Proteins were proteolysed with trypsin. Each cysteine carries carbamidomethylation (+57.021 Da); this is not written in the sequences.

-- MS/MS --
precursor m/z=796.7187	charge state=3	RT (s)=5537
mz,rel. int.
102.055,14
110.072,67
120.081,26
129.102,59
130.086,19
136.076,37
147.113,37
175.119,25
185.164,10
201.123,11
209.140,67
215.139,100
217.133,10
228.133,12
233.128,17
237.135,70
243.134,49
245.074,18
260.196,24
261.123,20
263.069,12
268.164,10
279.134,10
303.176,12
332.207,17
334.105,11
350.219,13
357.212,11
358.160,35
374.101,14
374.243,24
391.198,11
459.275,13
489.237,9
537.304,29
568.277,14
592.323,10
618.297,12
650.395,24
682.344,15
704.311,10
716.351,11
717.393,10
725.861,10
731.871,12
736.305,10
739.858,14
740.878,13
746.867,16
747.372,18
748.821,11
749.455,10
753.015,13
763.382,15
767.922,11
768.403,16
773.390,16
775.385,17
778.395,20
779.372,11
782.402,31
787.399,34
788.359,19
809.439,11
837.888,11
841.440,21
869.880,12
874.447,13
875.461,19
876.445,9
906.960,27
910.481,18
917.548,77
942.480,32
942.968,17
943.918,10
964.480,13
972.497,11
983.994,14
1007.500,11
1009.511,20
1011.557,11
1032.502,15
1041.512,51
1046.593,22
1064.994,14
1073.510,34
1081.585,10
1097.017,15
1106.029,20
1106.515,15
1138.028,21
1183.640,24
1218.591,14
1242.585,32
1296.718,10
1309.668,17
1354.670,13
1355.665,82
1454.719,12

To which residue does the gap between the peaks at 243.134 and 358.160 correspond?
Observed 115.026, residue mass 115.027, matched to aspartate (D).

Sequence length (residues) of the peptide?
It has 20 residues.

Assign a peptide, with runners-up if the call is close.
IEDM(+15.99)AMM(+15.99)THLHEPAVLYNLK
Match confidence: strong
Other candidates: IEDM(+15.99)AM(+15.99)MTHLHEPAVLYNLK, very weak
Too few site-determining ions to place the modification firmly.

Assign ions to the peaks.
215.14 a2 | 917.55 y8 | 110.07 H immonium | 129.10 y1-H2O | 1041.51 y18-CH4SO++ | 243.13 b2 | 136.08 Y immonium | 147.11 y1 | 358.16 b3 | 1073.51 y18++ | 942.48 y16++ | 537.30 y4 | 906.96 y15++ | 1183.64 y10 | 260.20 y2 | 374.24 y3 | 650.40 y5 | 1046.59 y9 | 1138.03 y19++ | 841.44 y14++ | 1106.03 y19-CH4SO++ | 130.09 y1-NH3 | 910.48 y16-CH4SO++ | 775.39 precursor-CH4SO+++ | 102.06 E immonium | 1064.99 b18++ | 459.28 y8++ | 869.88 b15++ | 334.11 int(DM(+15.99)A) | 391.20 int(LYN) | 357.21 y3-NH3 | 767.92 y13++ | 809.44 y14-CH4SO++ | 736.31 b12++ | 749.46 y6 | 1296.72 y11 | 268.16 int(PAV) | 592.32 y10++ | 717.39 y12++

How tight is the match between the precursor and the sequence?
Calculation gives m/z 796.7181, hence an error of +0.8 ppm.

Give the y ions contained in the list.
y1, y2, y3, y4, y5, y6, y8, y9, y10, y11, y12, y13, y14, y15, y16, y18 and y19.